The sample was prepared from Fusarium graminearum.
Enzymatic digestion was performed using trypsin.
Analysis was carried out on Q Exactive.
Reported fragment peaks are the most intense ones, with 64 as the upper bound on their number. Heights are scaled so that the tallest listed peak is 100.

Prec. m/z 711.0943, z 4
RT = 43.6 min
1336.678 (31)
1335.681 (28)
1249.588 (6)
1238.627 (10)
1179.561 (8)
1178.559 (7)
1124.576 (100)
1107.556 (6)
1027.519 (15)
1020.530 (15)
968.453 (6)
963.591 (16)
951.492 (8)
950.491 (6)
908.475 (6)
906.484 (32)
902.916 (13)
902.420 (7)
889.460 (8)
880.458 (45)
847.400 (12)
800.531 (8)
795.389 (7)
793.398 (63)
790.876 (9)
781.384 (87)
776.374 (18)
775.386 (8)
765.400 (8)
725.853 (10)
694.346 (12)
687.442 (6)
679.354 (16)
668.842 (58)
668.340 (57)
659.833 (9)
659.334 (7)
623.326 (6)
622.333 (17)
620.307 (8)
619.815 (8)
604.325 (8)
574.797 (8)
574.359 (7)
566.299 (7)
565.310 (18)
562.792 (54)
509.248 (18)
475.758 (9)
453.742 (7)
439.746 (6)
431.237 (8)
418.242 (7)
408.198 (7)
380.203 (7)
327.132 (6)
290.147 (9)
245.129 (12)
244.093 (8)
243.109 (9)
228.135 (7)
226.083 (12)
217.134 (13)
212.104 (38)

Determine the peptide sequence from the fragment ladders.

The precursor, m/z 711.0943 with charge state 4+, has neutral mass 2840.348 Da.

y ladder (C-terminus first), start = water + proton (19.018):
y2 290.147: +271.129 = maybe D + R; order not shown
y3 418.242: +128.095 = K
y4 565.310: +147.068 = F
y5 694.346: +129.036 = E
y6 781.384: +87.038 = S
y7 880.458: +99.074 = V
y8 1027.519: +147.061 = F
y9 1124.576: +97.057 = P
y10 1238.627: +114.051 = N
y11 1335.681: +97.054 = P
Final y -> MH+: 1505.67 = a gap (residues unknown)

b ions read from the N-terminal end; the starting point is a proton (1.007):
b? 408.198: +407.191 = a gap (residues unknown)
b? 509.248: +101.050 = T
b? 622.333: +113.085 = L/I
b? 679.354: +57.021 = G
b? 793.398: +114.044 = N
b? 906.484: +113.086 = L/I
b? 1020.530: +114.046 = N

From b 1020.530, y 1335.681 and the neutral mass: 486.15 = a gap (residues unknown)

Sequence with mass gaps: <407.191>TLGNLN<486.15>PNPFVSEFK<271.129>. L is written for L/I.

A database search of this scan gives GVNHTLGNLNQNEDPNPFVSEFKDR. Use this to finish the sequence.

GVNH accounts for the 407.191 gap (calc. 407.192).
QNED accounts for the 486.15 gap (calc. 486.171).
DR accounts for the 271.129 gap (calc. 271.128).
The peptide's calculated mass is 2840.348 Da.

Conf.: secure, 99%
Fragment ions:
y9 1124.576
y6 781.384
b8 793.398
y11^2+i 668.842
y11^2 668.340
y9^2 562.792
y7 880.458
PN internal 212.104
b9 906.484
y11+i 1336.678
y11 1335.681
b8-NH3 776.374
b5 509.248
y4 565.310
b6 622.333
b7 679.354
b10 1020.530
y8 1027.519
y15-NH3^2 902.916
PF-CO internal 217.134
PF internal 245.129
NE-H2O internal 226.083
y14^2 847.400
y5 694.346
y12^2 725.853
y10 1238.627
NQ internal 243.109
y2 290.147
y11-NH3^2 659.833
b9-NH3 889.460
y10^2 619.815
NE internal 244.093
b6-H2O 604.325
a8 765.400
b8-H2O 775.386
b11^2 574.797
b9^2 453.742
y3 418.242
y15-H2O^2 902.420
NL internal 228.135
y11-H2O^2 659.334
b4 408.198
a4 380.203
DPN internal 327.132
y16^2 968.453
y9-NH3 1107.556